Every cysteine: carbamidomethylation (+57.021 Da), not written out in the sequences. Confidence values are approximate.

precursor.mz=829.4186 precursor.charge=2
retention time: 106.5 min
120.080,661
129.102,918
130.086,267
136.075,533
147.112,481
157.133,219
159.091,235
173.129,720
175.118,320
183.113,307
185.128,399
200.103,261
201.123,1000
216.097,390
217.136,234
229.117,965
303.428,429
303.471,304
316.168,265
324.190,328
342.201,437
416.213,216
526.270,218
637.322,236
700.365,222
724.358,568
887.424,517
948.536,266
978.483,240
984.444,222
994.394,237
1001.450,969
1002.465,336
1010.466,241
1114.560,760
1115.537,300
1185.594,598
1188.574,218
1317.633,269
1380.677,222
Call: EVLMALNYSGFNTAK 0.99
Bonds covered: 9 of 14; Protein: TasA (BATR1942_10625, A0ABN3ZAA7); Protein's organism: Bacillus atrophaeus
Annotation: 147.112 -> y1, 637.322 -> y6, 724.358 -> y7, 887.424 -> y8, 1001.450 -> y9, 1114.560 -> y10, 1185.594 -> y11, 229.117 -> b2, 342.201 -> b3, 129.102 -> y1-18, 130.086 -> y1-17, 416.213 -> y4-17, 984.444 -> y9-17, 324.190 -> b3-18, 526.270 -> b5-18, 201.123 -> a2, 157.133 -> internal AL-28, 185.128 -> internal AL, 216.097 -> internal NT, 316.168 -> internal LMA, 120.080 -> Imm-F, 136.075 -> Imm-Y

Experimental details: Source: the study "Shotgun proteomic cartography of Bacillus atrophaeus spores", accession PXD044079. Organism: Bacillus atrophaeus ATCC 9372. Recorded for this sample: strain: ATCC 9372; material: spores; extract: SDS-PAGE single band, trypsin digest. For digestion, trypsin was used. Analysis was carried out on Q Exactive HF.